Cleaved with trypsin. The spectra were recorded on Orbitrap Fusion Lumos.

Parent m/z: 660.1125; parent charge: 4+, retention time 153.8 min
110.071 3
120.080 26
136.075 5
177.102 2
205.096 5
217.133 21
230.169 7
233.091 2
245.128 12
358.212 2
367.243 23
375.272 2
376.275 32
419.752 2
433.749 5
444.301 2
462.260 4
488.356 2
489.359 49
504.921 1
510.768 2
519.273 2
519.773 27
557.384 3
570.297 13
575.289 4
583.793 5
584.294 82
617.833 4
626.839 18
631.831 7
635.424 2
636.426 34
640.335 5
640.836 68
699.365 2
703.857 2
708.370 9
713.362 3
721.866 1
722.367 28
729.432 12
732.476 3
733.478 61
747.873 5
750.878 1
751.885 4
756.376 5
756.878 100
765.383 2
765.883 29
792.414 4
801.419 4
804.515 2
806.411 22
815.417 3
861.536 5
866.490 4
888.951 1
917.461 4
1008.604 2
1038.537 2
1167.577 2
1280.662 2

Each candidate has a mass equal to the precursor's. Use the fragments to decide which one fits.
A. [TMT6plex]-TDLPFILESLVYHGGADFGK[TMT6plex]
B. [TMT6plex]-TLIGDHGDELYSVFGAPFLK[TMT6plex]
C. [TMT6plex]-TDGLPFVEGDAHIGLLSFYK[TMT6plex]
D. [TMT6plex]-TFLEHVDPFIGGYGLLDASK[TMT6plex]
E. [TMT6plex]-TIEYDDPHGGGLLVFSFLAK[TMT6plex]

[TMT6plex]-TLIGDHGDELYSVFGAPFLK[TMT6plex], labeled B. Matching b and y ions: 2 for A, 25 for B, 1 for C, 1 for D and 2 for E.

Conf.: secure
Matched peaks: 110.071 H immonium, 120.080 F immonium, 136.075 Y immonium, 177.102 FG-CO internal, 205.096 FG internal, 217.133 PF-CO internal, 230.169 whole tag, 245.128 PF internal, 358.212 PFL internal, 367.243 y4++, 376.275 y1, 433.749 b6++, 444.301 b2, 462.260 b7++, 489.359 y2, 510.768 b8-H2O++, 519.773 b8++, 557.384 b3, 575.289 b9-H2O++, 584.294 b9++, 631.831 b10-H2O++, 636.426 y3, 640.836 b10++, 713.362 b11-H2O++, 722.367 b11++, 729.432 b5, 733.478 y4, 756.878 b12-H2O++, 765.883 b12++, 804.515 y5, 806.411 b13-H2O++, 815.417 b13++, 861.536 y6, 866.490 b6, 888.951 b14++, 917.461 b15++, 1008.604 y7, 1038.537 b8, 1167.577 b9, 1280.662 b10